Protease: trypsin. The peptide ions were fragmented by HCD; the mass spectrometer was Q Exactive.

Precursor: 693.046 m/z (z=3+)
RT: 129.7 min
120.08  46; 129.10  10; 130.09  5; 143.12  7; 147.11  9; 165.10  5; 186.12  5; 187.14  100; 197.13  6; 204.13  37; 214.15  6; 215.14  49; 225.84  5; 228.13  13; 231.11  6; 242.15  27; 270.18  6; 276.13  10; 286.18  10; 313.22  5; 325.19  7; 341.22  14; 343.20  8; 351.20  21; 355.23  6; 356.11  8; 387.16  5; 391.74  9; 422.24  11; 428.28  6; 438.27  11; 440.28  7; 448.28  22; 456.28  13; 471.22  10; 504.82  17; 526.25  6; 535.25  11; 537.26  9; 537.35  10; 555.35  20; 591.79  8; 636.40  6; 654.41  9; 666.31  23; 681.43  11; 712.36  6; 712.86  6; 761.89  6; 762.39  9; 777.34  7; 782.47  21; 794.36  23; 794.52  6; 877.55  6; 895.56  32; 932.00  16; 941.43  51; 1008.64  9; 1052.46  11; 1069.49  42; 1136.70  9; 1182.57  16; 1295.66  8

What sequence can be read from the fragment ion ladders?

The precursor sits at m/z 693.046 with charge 3+, so the neutral mass is 2076.116 Da.

y ladder as read from the C-terminus, with water plus a proton (19.018) as the base:
y1 147.11: +128.09 = K
y2 204.13: +57.02 = G
y3 351.20: +147.07 = F
y4 422.24: +71.04 = A
y5 537.26: +115.02 = D
y6 666.31: +129.05 = E
y7 794.36: +128.05 = Q
y8 941.43: +147.07 = F
y9 1069.49: +128.06 = Q
y10 1182.57: +113.08 = L/I
y11 1295.66: +113.09 = L/I
From: last y ion; to: whole peptide (MH+); difference: 781.46 = a gap, not read here

The b ions, taken from the N-terminus, build up from a proton (1.007):
b2 215.14: +214.13 = a gap, perhaps L/I + T
b3 286.18: +71.04 = A
b4 343.20: +57.02 = G
b5 456.28: +113.08 = L/I
b6 555.35: +99.07 = V
b7 654.41: +99.06 = V
b8 782.47: +128.06 = Q
b9 895.56: +113.09 = L/I
b10 1008.64: +113.08 = L/I
b11 1136.70: +128.06 = Q

So far the sequence reads <214.13>AGLVVQLLQFQEDAFGK, with masses in place of the unread parts. L stands for leucine or isoleucine, which have the same mass.

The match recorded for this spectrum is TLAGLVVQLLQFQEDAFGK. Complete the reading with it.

The gap of 214.13 is TL, calculated 214.132.
The peptide's calculated mass is 2076.126 Da.

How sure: 0.99
Annotation: 147.11 -> y1 +K | 204.13 -> y2 +G | 351.20 -> y3 +F | 422.24 -> y4 +A | 537.26 -> y5 +D | 666.31 -> y6 +E | 794.36 -> y7 +Q | 941.43 -> y8 +F | 471.22 -> y8++ | 1069.49 -> y9 +Q | 535.25 -> y9++ | 1182.57 -> y10 +L | 591.79 -> y10++ | 1295.66 -> y11 +L | 712.36 -> y12++ +Q | 761.89 -> y13++ +V | 932.00 -> y17++ | 215.14 -> b2 +TL | 286.18 -> b3 +A | 343.20 -> b4 +G | 456.28 -> b5 +L | 555.35 -> b6 +V | 654.41 -> b7 +V | 782.47 -> b8 +Q | 895.56 -> b9 +L | 1008.64 -> b10 +L | 1136.70 -> b11 +Q | 129.10 -> y1-H2O | 130.09 -> y1-NH3 | 186.12 -> y2-H2O | 777.34 -> y7-NH3 | 1052.46 -> y9-NH3 | 526.25 -> y9-H2O++ | 197.13 -> b2-H2O | 325.19 -> b4-H2O | 438.27 -> b5-H2O | 636.40 -> b7-H2O | 877.55 -> b9-H2O | 187.14 -> a2 | 428.28 -> a5 | 214.15 -> int QL-CO | 228.13 -> int VQ | 242.15 -> int QL | 270.18 -> int GLV | 276.13 -> int QF | 341.22 -> int VQL | 355.23 -> int QLL | 440.28 -> int LVVQ | 120.08 -> Imm-F | 712.86 -> y12++ isotope | 762.39 -> y13++ isotope